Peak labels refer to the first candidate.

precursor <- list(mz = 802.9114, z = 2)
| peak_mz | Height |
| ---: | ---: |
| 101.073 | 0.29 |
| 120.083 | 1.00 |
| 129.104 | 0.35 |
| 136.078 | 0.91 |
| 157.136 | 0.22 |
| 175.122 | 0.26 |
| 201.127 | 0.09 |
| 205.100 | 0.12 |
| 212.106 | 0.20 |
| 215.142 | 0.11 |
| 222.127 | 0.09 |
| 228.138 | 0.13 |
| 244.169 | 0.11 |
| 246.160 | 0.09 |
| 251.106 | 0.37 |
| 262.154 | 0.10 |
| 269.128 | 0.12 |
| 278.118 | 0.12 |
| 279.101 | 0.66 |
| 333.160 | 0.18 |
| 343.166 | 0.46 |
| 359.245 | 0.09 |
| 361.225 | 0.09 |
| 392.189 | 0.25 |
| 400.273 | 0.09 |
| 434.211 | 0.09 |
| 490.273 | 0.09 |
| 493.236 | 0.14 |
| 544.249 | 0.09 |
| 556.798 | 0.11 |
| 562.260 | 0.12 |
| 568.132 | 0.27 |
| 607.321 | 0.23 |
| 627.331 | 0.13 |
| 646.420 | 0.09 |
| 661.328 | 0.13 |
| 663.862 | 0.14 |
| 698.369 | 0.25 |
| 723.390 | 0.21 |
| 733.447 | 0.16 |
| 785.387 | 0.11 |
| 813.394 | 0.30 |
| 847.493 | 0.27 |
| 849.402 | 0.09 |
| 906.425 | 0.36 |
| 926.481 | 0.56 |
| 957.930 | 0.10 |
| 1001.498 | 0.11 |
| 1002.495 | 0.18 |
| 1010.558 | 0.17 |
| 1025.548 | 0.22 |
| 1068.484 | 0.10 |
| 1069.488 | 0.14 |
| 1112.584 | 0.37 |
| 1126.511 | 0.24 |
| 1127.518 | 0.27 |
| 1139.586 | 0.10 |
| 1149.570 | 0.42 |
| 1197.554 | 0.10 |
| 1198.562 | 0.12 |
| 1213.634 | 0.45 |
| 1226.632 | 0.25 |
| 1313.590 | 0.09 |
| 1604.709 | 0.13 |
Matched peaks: y1 at 175.12; y2 at 262.15; y3 at 361.23; y4 at 490.27; y5 at 627.33; y6 at 698.37; y7 at 813.39; y8 at 926.48; y9 at 1025.55; y10 at 1112.58; y10++ at 556.80; y11 at 1213.63; y11++ at 607.32; y12++ at 663.86; b2 at 279.10; b3 at 392.19; b4 at 493.24; b5-H2O at 562.26; b6-H2O at 661.33; a2 at 251.11; int. IT at 215.14; imm(Y) at 136.08
Leading candidate: DYITSVLDAHEVSR (prob. 99%)
PTMs: none; Cleavages seen: 12 of 13; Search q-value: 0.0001; Source protein: Magnesium transporter CorA family protein (RAK27_06585, A0AAW9JXF9); Position in protein: 47-60; Observed mass: 1603.808 Da; Order taken from the database: D1-Y2

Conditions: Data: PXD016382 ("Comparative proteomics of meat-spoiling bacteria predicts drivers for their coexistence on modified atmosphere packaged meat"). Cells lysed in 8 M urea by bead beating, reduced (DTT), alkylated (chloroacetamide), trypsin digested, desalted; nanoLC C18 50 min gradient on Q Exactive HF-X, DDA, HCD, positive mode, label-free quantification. Experimental condition: material: bacterial cells; medium: meat simulation medium; time: exponential growth phase. Proteolysis: trypsin. Which instrument and fragmentation? Q Exactive HF-X and HCD.